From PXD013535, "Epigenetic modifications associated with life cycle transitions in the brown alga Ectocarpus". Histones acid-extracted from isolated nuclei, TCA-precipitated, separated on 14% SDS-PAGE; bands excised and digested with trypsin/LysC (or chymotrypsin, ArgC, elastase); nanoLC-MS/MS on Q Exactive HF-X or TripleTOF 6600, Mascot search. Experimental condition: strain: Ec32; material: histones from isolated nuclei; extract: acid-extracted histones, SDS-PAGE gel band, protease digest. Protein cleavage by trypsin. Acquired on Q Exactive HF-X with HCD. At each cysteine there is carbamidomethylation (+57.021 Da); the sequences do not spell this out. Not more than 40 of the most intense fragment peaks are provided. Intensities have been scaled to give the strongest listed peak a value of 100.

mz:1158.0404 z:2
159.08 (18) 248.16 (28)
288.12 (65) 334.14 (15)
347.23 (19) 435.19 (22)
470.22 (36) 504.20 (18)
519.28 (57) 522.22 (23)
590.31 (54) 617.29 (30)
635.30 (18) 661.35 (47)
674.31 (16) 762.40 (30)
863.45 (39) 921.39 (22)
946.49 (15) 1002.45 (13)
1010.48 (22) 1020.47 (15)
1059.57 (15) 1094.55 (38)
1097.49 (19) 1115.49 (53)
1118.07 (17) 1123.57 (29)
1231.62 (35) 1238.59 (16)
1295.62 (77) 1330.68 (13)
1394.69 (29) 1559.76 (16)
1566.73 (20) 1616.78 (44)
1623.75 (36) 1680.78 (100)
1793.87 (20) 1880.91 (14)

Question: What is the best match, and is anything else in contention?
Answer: TGEFSLGGGDVGDLM(ox)TTAAGDVTK
Confidence in the match: 0.99

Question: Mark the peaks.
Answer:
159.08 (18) [b2] 248.16 (28) [y2]
288.12 (65) [b3] 334.14 (15) [int(GEF)]
347.23 (19) [y3] 435.19 (22) [b4]
470.22 (36) [none] 504.20 (18) [b5-H2O]
519.28 (57) [y5] 522.22 (23) [b5]
590.31 (54) [y6] 617.29 (30) [b6-H2O]
635.30 (18) [b6] 661.35 (47) [y7]
674.31 (16) [b7-H2O] 762.40 (30) [y8]
863.45 (39) [y9] 921.39 (22) [b10]
946.49 (15) [none] 1002.45 (13) [b11-H2O]
1010.48 (22) [y10] 1020.47 (15) [b11]
1059.57 (15) [y11-CH4SO] 1094.55 (38) [none]
1097.49 (19) [none] 1115.49 (53) [none]
1118.07 (17) [none] 1123.57 (29) [y11]
1231.62 (35) [y13-CH4SO] 1238.59 (16) [y12]
1295.62 (77) [y13] 1330.68 (13) [y14-CH4SO]
1394.69 (29) [y14] 1559.76 (16) [y17-CH4SO]
1566.73 (20) [y16] 1616.78 (44) [y18-CH4SO]
1623.75 (36) [y17] 1680.78 (100) [y18]
1793.87 (20) [y19] 1880.91 (14) [none]

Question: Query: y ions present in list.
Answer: y2, y3, y5, y6, y7, y8, y9, y10, y11, y12, y13, y14, y16, y17, y18 and y19.